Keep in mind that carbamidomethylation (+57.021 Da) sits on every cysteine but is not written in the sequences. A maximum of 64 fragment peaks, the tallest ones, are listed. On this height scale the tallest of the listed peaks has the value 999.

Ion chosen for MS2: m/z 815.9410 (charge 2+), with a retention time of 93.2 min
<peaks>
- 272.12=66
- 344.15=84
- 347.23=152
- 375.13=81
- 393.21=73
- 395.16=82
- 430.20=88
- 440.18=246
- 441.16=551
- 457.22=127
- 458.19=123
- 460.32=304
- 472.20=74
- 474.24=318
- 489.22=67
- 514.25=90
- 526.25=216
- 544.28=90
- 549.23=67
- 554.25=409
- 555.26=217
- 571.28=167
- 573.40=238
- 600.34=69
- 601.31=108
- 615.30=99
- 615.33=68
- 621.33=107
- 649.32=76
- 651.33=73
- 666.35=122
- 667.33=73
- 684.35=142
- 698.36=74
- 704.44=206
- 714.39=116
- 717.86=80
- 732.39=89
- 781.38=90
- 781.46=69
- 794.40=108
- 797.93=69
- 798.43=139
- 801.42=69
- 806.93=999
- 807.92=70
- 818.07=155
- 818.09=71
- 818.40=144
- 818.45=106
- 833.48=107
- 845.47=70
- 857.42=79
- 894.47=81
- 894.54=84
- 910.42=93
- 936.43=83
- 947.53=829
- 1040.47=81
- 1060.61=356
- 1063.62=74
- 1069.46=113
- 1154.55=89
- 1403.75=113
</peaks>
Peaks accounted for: 806.93 [precursor-H2O++] | 947.53 [y8] | 441.16 [b4-NH3] | 554.25 [b5-NH3] | 1060.61 [y9] | 460.32 [y4] | 440.18 [b4-H2O] | 573.40 [y5] | 704.44 [y6] | 571.28 [b5] | 347.23 [y3] | 684.35 [b6] | 458.19 [b4] | 666.35 [b6-H2O] | 1403.75 [y12] | 833.48 [y7] | 910.42 [b8-NH3] | 781.38 [b7-NH3] | 1154.55 [b10-NH3] | 430.20 [a4] | 344.15 [int DDL] | 1040.47 [b9-H2O] | 375.13 [int NEM] | 667.33 [b6-NH3]
First choice: QVDDLINEMLLISK
How sure: 99%
Chemical formula: C71H123N17O24S | Precursor mass error: +1.6 ppm | Share of listed intensity explained: 59% | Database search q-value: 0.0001 | Stretches of unproven order: Q1-V2, I12-K14

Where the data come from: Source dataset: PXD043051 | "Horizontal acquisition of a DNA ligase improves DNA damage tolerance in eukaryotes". Species sampled: Adineta vaga. The sample: material: whole animal soluble protein extract. Enzyme: trypsin. Source instrument: timsTOF Pro.